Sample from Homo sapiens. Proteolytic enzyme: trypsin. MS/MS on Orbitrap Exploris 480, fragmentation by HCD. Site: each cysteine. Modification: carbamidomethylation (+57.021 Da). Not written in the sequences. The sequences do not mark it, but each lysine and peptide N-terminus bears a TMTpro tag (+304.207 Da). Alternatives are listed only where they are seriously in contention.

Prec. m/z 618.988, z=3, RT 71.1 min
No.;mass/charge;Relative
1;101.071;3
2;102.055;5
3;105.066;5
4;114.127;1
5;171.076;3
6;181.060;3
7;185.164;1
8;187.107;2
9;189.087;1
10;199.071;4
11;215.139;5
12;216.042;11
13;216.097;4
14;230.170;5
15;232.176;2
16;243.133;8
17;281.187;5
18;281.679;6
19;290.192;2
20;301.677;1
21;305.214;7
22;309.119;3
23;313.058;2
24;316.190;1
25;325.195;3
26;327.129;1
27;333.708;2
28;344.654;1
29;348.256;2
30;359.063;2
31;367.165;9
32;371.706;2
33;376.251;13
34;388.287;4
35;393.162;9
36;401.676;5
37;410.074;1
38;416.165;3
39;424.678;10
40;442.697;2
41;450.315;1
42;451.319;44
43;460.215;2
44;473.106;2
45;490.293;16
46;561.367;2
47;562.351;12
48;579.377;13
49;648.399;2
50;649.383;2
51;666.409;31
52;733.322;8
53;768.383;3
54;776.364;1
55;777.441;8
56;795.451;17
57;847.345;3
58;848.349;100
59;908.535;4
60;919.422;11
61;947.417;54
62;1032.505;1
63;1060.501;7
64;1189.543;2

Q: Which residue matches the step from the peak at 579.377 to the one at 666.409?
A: A difference of 87.032 is observed; it matches serine (S), residue mass 87.032.

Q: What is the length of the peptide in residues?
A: Its length is 10 residues.

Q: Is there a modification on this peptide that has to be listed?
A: Yes, the peptide has phosphorylation on Y3.

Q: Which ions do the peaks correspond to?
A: 101.07: imm. Q, 102.06: imm. E, 215.14: int LE-CO, 216.04: imm. Y(ph), 216.10: int SQ, 243.13: int LE, 281.68: y2-NH3 2+, 290.19: y2 2+, 305.21: cleaved tag, 325.20: y3-NH3 2+, 333.71: y3 2+, 348.26: a1, 359.06: int Y(+79.97)D, 376.25: b1, 451.32: y1, 473.11: int NY(+79.97)D, 490.29: b2, 561.37: y2-H2O, 562.35: y2-NH3, 579.38: y2, 648.40: y3-H2O, 649.38: y3-NH3, 666.41: y3, 733.32: b3, 777.44: y4-H2O, 795.45: y4, 848.35: b4, 908.54: y5, 919.42: a5, 947.42: b5, 1032.51: a6, 1060.50: b6, 1189.54: b7

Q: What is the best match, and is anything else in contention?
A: ANY(+79.97)DVLESQK - 99%